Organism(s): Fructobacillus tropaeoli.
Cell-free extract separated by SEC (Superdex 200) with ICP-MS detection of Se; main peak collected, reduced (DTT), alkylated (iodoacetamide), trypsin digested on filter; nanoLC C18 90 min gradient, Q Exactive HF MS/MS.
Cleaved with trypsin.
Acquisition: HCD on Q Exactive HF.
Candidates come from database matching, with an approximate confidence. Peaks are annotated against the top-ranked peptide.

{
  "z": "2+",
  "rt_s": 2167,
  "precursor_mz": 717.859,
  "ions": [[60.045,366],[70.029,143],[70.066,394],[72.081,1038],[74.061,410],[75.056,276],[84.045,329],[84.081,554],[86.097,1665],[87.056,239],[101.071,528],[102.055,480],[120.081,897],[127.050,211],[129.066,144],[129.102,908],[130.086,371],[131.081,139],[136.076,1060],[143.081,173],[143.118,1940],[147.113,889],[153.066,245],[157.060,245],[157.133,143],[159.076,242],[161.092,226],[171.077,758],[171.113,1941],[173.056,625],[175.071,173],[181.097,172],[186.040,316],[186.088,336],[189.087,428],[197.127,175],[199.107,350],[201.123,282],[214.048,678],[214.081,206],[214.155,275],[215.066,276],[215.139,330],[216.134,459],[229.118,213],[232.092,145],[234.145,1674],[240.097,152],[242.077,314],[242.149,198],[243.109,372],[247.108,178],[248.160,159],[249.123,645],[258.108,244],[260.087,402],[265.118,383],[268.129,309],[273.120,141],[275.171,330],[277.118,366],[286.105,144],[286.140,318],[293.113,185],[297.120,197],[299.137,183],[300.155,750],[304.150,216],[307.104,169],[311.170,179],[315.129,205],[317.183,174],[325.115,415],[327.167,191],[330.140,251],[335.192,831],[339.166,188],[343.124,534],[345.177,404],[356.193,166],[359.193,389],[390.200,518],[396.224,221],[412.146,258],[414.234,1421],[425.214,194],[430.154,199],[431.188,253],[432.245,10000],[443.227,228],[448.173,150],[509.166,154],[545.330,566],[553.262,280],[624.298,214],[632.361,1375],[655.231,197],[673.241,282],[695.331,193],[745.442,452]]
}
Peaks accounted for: 60.05 is imm(S), 70.07 is imm(P), 74.06 is imm(T), 84.05 is imm(Q-17), 84.08 is imm(K-17), 86.10 is imm(L/I), 87.06 is imm(N), 101.07 is imm(Q), 129.10 is y1-18, 130.09 is y1-17, 147.11 is y1, 161.09 is int. ST-28, 171.08 is int. ST-18, 171.11 is int. PT-28, 173.06 is b2, 181.10 is int. PT-18, 189.09 is int. ST, 199.11 is int. PT, 201.12 is int. IS, 214.16 is int. QI-28, 216.13 is y2-18, 232.09 is a3, 234.15 is y2, 242.08 is b3-18, 242.15 is int. QI, 243.11 is int. NQ, 260.09 is b3, 268.13 is int. PTS-18, 286.14 is int. PTS, 317.18 is y3-18, 330.14 is int. SNQ, 335.19 is y3, 343.12 is b4-18, 356.19 is int. NQI, 414.23 is y4-18, 430.15 is b5-18, 431.19 is int. TSNQ, 432.25 is y4, 443.23 is int. SNQI, 545.33 is y5, 632.36 is y6, 673.24 is b7-17, 745.44 is y7
Top candidate: GN[+0.9840]STSNQISIPTSK
Confidence: high, 98%
Other candidates: none close
Chemical formula: C58H99N17O25; Calculated monoisotopic mass: 1433.6998 Da; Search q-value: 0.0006; Source protein: Gram-positive cocci surface proteins LPxTG domain-containing protein (R53137_KAKDMLNK_01483, A0ABM9N162); Measured neutral mass: 1433.703 Da; Order taken from the database: G1-N2, T4-Q7